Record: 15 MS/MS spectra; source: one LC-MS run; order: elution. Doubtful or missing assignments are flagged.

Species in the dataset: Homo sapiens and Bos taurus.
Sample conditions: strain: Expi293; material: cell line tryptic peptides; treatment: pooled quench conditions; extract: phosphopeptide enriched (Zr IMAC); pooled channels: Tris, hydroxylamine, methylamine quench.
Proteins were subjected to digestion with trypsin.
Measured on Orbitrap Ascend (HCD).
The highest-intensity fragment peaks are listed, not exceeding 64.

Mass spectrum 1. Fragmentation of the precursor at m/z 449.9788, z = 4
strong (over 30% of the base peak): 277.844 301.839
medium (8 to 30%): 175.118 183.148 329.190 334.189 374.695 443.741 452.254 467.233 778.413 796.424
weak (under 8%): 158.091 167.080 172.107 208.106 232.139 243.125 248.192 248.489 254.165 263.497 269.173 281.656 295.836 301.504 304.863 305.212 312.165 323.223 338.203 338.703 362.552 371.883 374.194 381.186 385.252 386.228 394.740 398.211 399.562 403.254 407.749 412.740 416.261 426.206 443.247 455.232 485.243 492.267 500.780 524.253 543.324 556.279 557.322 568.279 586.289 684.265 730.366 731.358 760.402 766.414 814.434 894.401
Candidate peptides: {"[TMTpro]-RRGNDPLTSS[Phospho]PGR": "90%", "[TMTpro]-RRGNDPLTS[Phospho]SPGR": "10%"}
These differ only in where the modification sits.
PTMs: a TMTpro tag on the N-terminus and phosphorylation on S10 | Calculated mass: 1795.9015 Da
Fragment annotation under the best match:
301.839 b5 3+
452.254 b5 2+
329.190 y3
443.741 b5-NH3 2+
175.118 y1
796.424 y8-H3PO4
334.189 b6 3+
586.289 y6-H3PO4
443.247 b5-H2O 2+
263.497 b4 3+
485.243 y5-H3PO4
500.780 b6 2+
492.267 b6-NH3 2+
386.228 b4-NH3 2+
394.740 b4 2+
398.211 y4-H3PO4
158.091 y1-NH3
232.139 y2
371.883 b7 3+
557.322 b7 2+
305.212 intact tag
684.265 y6
894.401 y8
312.165 y3-NH3
243.125 y5-H3PO4 2+

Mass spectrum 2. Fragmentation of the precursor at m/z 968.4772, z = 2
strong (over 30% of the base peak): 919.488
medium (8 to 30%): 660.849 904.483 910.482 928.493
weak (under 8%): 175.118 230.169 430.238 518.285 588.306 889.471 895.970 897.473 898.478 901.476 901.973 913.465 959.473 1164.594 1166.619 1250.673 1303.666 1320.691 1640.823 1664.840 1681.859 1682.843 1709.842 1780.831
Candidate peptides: {"[TMTpro]-GSS[Phospho]PGPRPVEGTPASR": "85%", "something else": "15%"}
PTMs: a TMTpro tag on the N-terminus and phosphorylation on S3 | Calculated mass: 1934.9536 Da
Fragment annotation:
919.488 precursor-H3PO4 2+
660.849 y13 2+
518.285 b3-H3PO4
1320.691 y13
959.473 precursor-H2O 2+
588.306 y6
913.465 y9
175.118 y1
430.238 y4
1303.666 y13-NH3
1250.673 b10-H3PO4
1166.619 y11

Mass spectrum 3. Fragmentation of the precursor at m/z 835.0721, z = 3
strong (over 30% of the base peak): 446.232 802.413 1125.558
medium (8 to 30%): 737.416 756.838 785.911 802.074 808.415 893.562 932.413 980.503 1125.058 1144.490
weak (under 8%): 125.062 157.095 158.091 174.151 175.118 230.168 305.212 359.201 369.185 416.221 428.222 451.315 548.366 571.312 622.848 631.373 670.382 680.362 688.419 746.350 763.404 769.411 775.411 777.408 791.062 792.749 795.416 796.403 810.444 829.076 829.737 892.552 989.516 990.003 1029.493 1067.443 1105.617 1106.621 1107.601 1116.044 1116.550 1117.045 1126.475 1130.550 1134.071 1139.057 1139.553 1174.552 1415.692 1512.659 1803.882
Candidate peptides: {"[TMTpro]-SK[TMTpro]S[Phospho]PRDPDANWDSPSR": "85%", "something else": "15%"}
PTMs: a TMTpro tag on the N-terminus, a TMTpro tag on K2 and phosphorylation on S3 | Calculated mass: 2502.2150 Da
Fragment annotation:
802.413 precursor-H3PO4 3+
446.232 y4
756.838 y13 2+
893.562 b3-H3PO4
1144.490 y10
932.413 y8
980.503 b12-H3PO4 2+
737.416 b8-H3PO4 2+
175.118 y1
631.373 b6-H3PO4 2+
680.362 b6 2+
305.212 intact tag
1029.493 b12 2+
428.222 y4-H2O
158.091 y1-NH3
359.201 y3
622.848 b5 2+
1126.475 y10-H2O
1512.659 y13
369.185 internal PRD
829.076 precursor-H2O 3+

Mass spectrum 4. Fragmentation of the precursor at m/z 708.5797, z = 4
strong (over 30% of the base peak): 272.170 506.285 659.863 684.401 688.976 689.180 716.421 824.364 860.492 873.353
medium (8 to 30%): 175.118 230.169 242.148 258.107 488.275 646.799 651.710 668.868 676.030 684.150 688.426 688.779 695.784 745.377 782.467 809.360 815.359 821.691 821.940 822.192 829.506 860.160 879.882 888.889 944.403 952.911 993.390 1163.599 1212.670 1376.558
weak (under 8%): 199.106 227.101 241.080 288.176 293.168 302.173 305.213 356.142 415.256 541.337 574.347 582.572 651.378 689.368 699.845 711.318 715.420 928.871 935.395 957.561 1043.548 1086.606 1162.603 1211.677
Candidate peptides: {"[TMTpro]-GGSPIIQEPEEPSEHREESS[Phospho]PR": "75%", "[TMTpro]-GGSPIIQEPEEPSEHREES[Phospho]SPR": "10%", "[TMTpro]-GGSPIIQEPEEPS[Phospho]EHREESSPR": "5%"}
These differ only in where the modification sits.
Fragment annotation under the best match:
716.421 b5
824.364 y14-H3PO4 2+
506.285 b3
272.170 y2
873.353 y14 2+
829.506 b6
488.275 b3-H2O
688.426 a5
175.118 y1
888.889 y15-H3PO4 2+
646.799 y11-H3PO4 2+
695.784 y11 2+
952.911 y16-H3PO4 2+
993.390 y16-NH3 2+
1086.606 b8
356.142 internal EPE
305.213 intact tag
711.318 y12-H3PO4 2+
928.871 y15-H2O 2+
582.572 y14 3+
957.561 b7

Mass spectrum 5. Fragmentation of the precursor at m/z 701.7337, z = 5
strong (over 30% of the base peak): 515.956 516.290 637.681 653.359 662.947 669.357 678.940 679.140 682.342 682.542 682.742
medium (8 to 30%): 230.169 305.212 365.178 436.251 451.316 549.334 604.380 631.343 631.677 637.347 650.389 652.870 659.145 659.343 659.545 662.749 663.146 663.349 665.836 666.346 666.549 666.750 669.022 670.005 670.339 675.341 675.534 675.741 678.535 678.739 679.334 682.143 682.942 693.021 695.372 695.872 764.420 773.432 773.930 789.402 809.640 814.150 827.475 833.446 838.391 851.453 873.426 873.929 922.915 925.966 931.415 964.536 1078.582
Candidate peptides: {"[TMTpro]-MITNSLNHDS[Phospho]PPST[Phospho]PPRRPDTSTSK[TMTpro]": "55%", "[TMTpro]-MITNSLNHDS[Phospho]PPS[Phospho]TPPRRPDTSTSK[TMTpro]": "35%", "[TMTpro]-MITNSLNHDSPPS[Phospho]T[Phospho]PPRRPDTSTSK[TMTpro]": "10%"}
These differ only in where the modification sits.
Fragment annotation under the best match:
516.290 y11 3+ M+1
515.956 y11 3+
670.339 y15 3+ M+1
549.334 b2
436.251 b1
851.453 b5
670.005 y15 3+
827.475 y5
773.930 y11 2+ M+1
665.836 b9 2+
773.432 y11 2+
451.316 y1
1078.582 b7
764.420 b4
833.446 b5-H2O
682.143 precursor-H3PO4 5+
931.415 b14-H3PO4 2+
305.212 intact tag
650.389 b3
964.536 b6

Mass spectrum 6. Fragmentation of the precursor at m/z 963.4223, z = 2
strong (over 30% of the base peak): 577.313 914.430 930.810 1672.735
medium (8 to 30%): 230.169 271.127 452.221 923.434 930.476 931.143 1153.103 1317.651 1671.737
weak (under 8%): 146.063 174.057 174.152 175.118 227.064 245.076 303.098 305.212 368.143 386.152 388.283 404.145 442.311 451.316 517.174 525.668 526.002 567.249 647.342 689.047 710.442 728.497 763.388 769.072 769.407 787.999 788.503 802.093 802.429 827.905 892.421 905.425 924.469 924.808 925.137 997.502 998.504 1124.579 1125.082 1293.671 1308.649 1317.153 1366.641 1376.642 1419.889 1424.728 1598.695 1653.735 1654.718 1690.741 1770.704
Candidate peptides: {"[Acetyl]-METMAS[Phospho]PGK[TMTpro]DNYR": "99%"}
PTMs: acetylation on the N-terminus, phosphorylation on S6 and a TMTpro tag on K9 | Calculated mass: 1924.8385 Da
Fragment annotation:
914.430 precursor-H3PO4 2+
577.313 y7 2+
452.221 y3
1293.671 y9-H3PO4
175.118 y1
305.212 intact tag
763.388 y11-H3PO4 2+
404.145 b3
647.342 y9-H3PO4 2+
567.249 y4
1376.642 b10-H3PO4
827.905 y12-H3PO4 2+
146.063 a1
1424.728 y10-H3PO4
174.057 b1
517.174 b4-H2O
1653.735 b12-H3PO4
303.098 b2

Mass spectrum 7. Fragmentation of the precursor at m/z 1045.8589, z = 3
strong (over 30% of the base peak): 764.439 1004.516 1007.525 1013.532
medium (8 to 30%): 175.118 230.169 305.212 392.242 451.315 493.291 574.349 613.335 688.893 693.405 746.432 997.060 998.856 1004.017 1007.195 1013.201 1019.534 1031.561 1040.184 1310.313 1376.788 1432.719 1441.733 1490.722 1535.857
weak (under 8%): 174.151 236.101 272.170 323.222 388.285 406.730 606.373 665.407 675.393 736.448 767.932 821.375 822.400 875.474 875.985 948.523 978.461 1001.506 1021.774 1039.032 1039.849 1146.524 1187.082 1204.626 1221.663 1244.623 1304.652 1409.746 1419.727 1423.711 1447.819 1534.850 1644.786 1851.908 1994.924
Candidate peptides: {"[TMTpro]-STLSAPTS[Phospho]PC[Carbamidomethyl]SQSAPSFK[TMTpro]PNQVR": "90%", "[TMTpro]-STLSAPT[Phospho]SPC[Carbamidomethyl]SQSAPSFK[TMTpro]PNQVR": "10%"}
These differ only in where the modification sits.
PTMs: a TMTpro tag on the N-terminus, phosphorylation on S8, carbamidomethylation on C10 and a TMTpro tag on K18 | Calculated mass: 3134.5717 Da
Fragment annotation under the best match:
764.439 b5
1004.516 y15 2+ M+1
1376.788 y9
1004.017 y15 2+
1013.201 precursor-H3PO4 3+
1031.561 b8-H3PO4
613.335 y5
688.893 y9 2+
693.405 b4
1040.184 precursor-NH3 3+
175.118 y1
305.212 intact tag
746.432 b5-H2O
392.242 b1
1535.857 y11 M+1
493.291 b2
767.932 y11 2+
1534.850 y11
1447.819 y10
665.407 a4
606.373 b3
675.393 b4-H2O
1039.849 precursor-H2O 3+
736.448 a5
875.474 y13 2+

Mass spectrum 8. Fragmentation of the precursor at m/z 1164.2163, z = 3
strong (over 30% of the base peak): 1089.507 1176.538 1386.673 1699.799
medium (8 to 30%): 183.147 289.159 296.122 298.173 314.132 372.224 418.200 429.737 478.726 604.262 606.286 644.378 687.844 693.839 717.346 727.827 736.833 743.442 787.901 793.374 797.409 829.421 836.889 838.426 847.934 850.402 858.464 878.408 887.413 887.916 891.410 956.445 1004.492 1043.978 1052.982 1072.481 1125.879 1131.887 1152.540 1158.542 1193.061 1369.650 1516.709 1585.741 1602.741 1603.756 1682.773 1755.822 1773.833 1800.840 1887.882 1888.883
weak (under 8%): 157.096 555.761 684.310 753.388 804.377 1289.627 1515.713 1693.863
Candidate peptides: {"[TMTpro]-RNS[Phospho]VDTATSSSLSTPSEPLSPTSSLGEERN": "99%"}
PTMs: a TMTpro tag on the N-terminus and phosphorylation on S3 | Calculated mass: 3489.6433 Da
Fragment annotation:
1386.673 y13
1699.799 y16
1089.507 y10
1176.538 y11
836.889 b13-H2O 2+
1369.650 y13-NH3
793.374 b12-H2O 2+
1682.773 y16-NH3
1888.883 b15
1158.542 precursor-NH3 3+
850.402 y16 2+
418.200 y3
736.833 b11-H2O 2+
887.916 b14-H2O 2+ M+1
429.737 b5-H3PO4 2+
1887.882 y18
1052.982 b17 2+
956.445 b5
604.262 y5
1603.756 b12
1072.481 y10-NH3
296.122 internal PSE-H2O
887.413 b14-H2O 2+
1800.840 y17
1602.741 y15
478.726 b5 2+
1043.978 b17-H2O 2+
314.132 internal PSE
693.839 y13 2+
858.464 b5-H3PO4
891.410 y8
1773.833 b14-H2O
743.442 b4-H3PO4
298.173 internal PLS
717.346 y6
1585.741 b12-H2O
372.224 b4-H3PO4 2+
289.159 y2
1516.709 y14 M+1
644.378 b3-H3PO4
606.286 b8-H2O 2+
753.388 b12-H3PO4 2+
1289.627 y12
1515.713 y14
804.377 y7
555.761 b7-H2O 2+
1693.863 b14-H3PO4

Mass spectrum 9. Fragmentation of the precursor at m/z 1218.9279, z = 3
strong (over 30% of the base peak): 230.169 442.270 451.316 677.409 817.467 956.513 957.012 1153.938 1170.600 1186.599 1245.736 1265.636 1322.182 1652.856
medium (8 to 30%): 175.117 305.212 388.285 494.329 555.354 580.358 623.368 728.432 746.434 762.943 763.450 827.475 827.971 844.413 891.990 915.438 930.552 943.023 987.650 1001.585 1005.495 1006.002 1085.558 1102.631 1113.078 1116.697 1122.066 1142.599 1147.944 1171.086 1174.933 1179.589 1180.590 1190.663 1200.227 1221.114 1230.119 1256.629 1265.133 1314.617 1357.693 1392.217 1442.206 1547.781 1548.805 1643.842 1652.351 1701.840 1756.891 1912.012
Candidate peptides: {"[TMTpro]-HIK[TMTpro]EEPLS[Phospho]EEEPC[Carbamidomethyl]TSTAIAS[Phospho]PEK[TMTpro]": "99%"}
PTMs: a TMTpro tag on the N-terminus, a TMTpro tag on K3, phosphorylation on S8, carbamidomethylation on C13, phosphorylation on S20 and a TMTpro tag on K23 | Calculated mass: 3653.7759 Da
Fragment annotation:
677.409 y3
817.467 y5-H3PO4
957.012 b11-H3PO4 2+ M+1
451.316 y1
1245.736 b5
956.513 b11-H3PO4 2+
442.270 b1
1547.781 y12-H3PO4
305.212 intact tag
746.434 y4-H3PO4
1006.002 b11 2+ M+1
1912.012 b11-H3PO4
555.354 b2
1001.585 y7-H3PO4
728.432 b7 2+
891.990 b10-H3PO4 2+
827.971 b9-H3PO4 2+ M+1
930.552 y6-H3PO4
623.368 b5 2+
844.413 y4
1116.697 b4
1102.631 y8-H3PO4
827.475 b9-H3PO4 2+
987.650 b3
915.438 y5
580.358 y2
762.943 b8-H3PO4 2+
1265.133 b17-H3PO4 2+
494.329 b3 2+
1005.495 b11 2+

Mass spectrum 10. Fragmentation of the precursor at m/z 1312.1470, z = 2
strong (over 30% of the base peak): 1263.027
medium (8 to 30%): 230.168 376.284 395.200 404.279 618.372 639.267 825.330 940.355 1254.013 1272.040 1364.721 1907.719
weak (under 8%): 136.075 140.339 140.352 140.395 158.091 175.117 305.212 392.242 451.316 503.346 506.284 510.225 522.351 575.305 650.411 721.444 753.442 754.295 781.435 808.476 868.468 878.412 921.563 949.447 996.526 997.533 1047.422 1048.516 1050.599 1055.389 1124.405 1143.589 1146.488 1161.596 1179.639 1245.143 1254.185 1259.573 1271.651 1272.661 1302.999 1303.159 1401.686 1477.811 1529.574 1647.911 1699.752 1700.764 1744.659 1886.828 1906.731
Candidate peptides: {"[TMTpro]-SNS[Phospho]SSEAVLGQEELSAQAK[TMTpro]": "75%", "[TMTpro]-SNSS[Phospho]SEAVLGQEELSAQAK[TMTpro]": "15%", "[TMTpro]-SNSSS[Phospho]EAVLGQEELSAQAK[TMTpro]": "10%"}
These differ only in where the modification sits.
Fragment annotation under the best match:
1364.721 y10
305.212 intact tag
451.316 y1
1477.811 y11
808.476 y5
522.351 y2
1048.516 b8-H3PO4
1179.639 y8
575.305 b3-H3PO4
949.447 b7-H3PO4
650.411 y3
1647.911 y13
1146.488 b8
1259.573 b9
921.563 y6
1161.596 b9-H3PO4
878.412 b6-H3PO4
1050.599 y7
721.444 y4
1047.422 b7
392.242 b1
506.284 b2

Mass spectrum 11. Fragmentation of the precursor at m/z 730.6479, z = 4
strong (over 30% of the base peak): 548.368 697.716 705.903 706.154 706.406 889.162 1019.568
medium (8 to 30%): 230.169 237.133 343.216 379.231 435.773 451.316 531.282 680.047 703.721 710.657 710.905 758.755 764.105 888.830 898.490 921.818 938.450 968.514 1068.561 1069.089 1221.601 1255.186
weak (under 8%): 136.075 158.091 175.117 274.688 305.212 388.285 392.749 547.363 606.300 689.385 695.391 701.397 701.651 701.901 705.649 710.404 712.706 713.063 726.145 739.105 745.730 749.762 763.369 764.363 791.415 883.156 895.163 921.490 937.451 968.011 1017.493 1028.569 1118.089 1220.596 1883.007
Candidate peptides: {"[TMTpro]-LK[TMTpro]ETRIS[Phospho]FVEEDVHPK[TMTpro]": "65%", "[TMTpro]-LK[TMTpro]ET[Phospho]RISFVEEDVHPK[TMTpro]": "20%"}
These differ only in where the modification sits.
Fragment annotation under the best match:
706.154 precursor-H3PO4 4+
548.368 y2
706.406 precursor-H3PO4 4+ M+1
1019.568 b12-H3PO4 2+
451.316 y1
1068.561 b12 2+
343.216 y3 2+
305.212 intact tag
392.749 y4 2+
791.415 b14 3+
712.706 b12 3+
726.145 precursor-H2O 4+
1118.089 b13 2+
274.688 y2 2+
1028.569 y6
745.730 b13 3+

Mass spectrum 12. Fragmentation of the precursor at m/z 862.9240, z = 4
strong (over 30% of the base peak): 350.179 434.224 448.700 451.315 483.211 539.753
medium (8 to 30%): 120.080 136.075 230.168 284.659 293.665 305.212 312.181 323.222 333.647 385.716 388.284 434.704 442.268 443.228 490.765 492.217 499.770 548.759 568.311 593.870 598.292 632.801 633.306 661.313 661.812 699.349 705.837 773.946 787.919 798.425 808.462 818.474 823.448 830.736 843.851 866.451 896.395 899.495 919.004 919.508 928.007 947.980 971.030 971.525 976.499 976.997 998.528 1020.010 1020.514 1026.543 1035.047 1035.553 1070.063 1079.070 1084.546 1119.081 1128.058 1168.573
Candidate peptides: {"[TMTpro]-HGS[Phospho]MVSLVSGASGYSATSTS[Phospho]SFK[TMTpro]K[TMTpro]": "40%", "[TMTpro]-HGS[Phospho]MVSLVSGASGYSATSTSS[Phospho]FK[TMTpro]K[TMTpro]": "40%", "[TMTpro]-HGS[Phospho]MVSLVSGASGYSATS[Phospho]TSSFK[TMTpro]K[TMTpro]": "5%", "[TMTpro]-HGS[Phospho]MVSLVSGASGYSAT[Phospho]STSSFK[TMTpro]K[TMTpro]": "5%"}
These differ only in where the modification sits.
Fragment annotation under the best match:
483.211 b6-H2O 2+
539.753 b7-H2O 2+
451.315 y1
350.179 b4-H3PO4 2+
448.700 b5 2+
443.228 b6-H3PO4 2+
499.770 b7-H3PO4 2+
284.659 b3-H3PO4 2+
976.997 y12 2+ M+1
866.451 y10 2+
1020.514 y13 2+ M+1
492.217 b6 2+
305.212 intact tag
971.525 y13-H3PO4 2+ M+1
896.395 b5
1035.553 y15-H3PO4 2+ M+1
598.292 b8 2+
442.268 b1
333.647 b3 2+
661.812 b10-H2O 2+ M+1
568.311 b3-H3PO4
548.759 b7 2+
633.306 b9-H2O 2+ M+1
773.946 y9-H3PO4 2+
1020.010 y13 2+
661.313 b10-H2O 2+
798.425 b5-H3PO4
1168.573 y17-NH3 2+
632.801 b9-H2O 2+
120.080 F immonium
976.499 y12 2+
593.870 y5-H3PO4 2+
136.075 Y immonium
1035.047 y15-H3PO4 2+
705.837 b11 2+
699.349 b4-H3PO4
998.528 b7-H3PO4
947.980 y11 2+
971.030 y13-H3PO4 2+

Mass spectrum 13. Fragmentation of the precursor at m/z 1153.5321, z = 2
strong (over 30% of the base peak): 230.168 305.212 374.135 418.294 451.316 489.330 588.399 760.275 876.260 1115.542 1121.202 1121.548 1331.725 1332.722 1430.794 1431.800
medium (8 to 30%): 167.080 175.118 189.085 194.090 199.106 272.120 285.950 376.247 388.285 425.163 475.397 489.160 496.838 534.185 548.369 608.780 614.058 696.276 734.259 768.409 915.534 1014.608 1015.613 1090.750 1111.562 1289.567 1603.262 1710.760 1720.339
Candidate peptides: {"[TMTpro]-LAVPTEVSTEVPEM[Oxidation]DTS[Phospho]T": "50%", "[TMTpro]-LAVPTEVSTEVPEM[Oxidation]DT[Phospho]ST": "35%"}
These differ only in where the modification sits.
Fragment annotation under the best match:
588.399 b3
1431.800 b11 M+1
489.330 b2
1332.722 b10 M+1
305.212 intact tag
418.294 b1
1430.794 b11
876.260 y7
1331.725 b10
374.135 internal PEM[Oxidation]
489.160 internal PEM[Oxidation]D
915.534 b6
1014.608 b7
189.085 y2-H3PO4

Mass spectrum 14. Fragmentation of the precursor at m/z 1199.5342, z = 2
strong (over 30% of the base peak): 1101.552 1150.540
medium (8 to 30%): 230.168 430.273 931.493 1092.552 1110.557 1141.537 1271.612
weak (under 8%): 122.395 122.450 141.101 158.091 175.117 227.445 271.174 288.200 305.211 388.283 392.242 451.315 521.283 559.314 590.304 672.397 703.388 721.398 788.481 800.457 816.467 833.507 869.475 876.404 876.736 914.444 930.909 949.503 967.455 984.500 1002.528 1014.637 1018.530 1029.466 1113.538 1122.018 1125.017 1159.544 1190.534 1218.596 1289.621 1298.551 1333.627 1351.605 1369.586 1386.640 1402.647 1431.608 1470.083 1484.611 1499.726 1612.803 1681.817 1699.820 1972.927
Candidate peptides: {"[TMTpro]-SES[Phospho]LIDASEDS[Phospho]QLEAAIR": "99%"}
PTMs: a TMTpro tag on the N-terminus, phosphorylation on S3 and phosphorylation on S11 | Calculated mass: 2397.0674 Da
Fragment annotation:
1150.540 precursor-H3PO4 2+
1271.612 y12-H3PO4
430.273 y4
931.493 b6-H3PO4
175.117 y1
703.388 b4-H3PO4
590.304 b3-H3PO4
1386.640 y13-H3PO4
869.475 y8-H3PO4
305.211 intact tag
521.283 b2
1029.466 b6
800.457 y7
816.467 b5-H3PO4
967.455 y8
1333.627 b10-H3PO4
392.242 b1
984.500 y9-H3PO4
559.314 y5
1369.586 y12
914.444 b5
1499.726 y14-H3PO4
1190.534 precursor-H2O 2+
1612.803 y15-H3PO4
1484.611 y13
1002.528 b7-H3PO4
672.397 y6
1298.551 y11
1218.596 b9-H3PO4
1431.608 b10
271.174 y2-NH3
1113.538 y10-H3PO4
288.200 y2
158.091 y1-NH3

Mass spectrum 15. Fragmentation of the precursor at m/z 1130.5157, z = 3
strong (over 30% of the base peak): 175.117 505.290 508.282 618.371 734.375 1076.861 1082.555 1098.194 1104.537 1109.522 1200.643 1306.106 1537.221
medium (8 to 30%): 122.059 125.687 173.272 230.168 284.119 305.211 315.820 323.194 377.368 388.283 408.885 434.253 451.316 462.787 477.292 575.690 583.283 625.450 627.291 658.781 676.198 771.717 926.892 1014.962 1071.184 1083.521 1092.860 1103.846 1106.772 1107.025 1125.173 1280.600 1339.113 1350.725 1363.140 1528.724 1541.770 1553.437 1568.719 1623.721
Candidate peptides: {"[TMTpro]-EALPWGLEPQDVQSSDEM[Oxidation]RS[Phospho]PEGYLR": "35%", "[TMTpro]-EALPWGLEPQDVQS[Phospho]SDEM[Oxidation]RSPEGYLR": "25%", "[TMTpro]-EALPWGLEPQDVQSS[Phospho]DEM[Oxidation]RSPEGYLR": "25%"}
These differ only in where the modification sits.
Fragment annotation under the best match:
618.371 b3
734.375 y6
505.290 b2
1200.643 b8
175.117 y1
508.282 y4
434.253 b1
305.211 intact tag
477.292 a2
583.283 internal PWGLE
284.119 internal PEG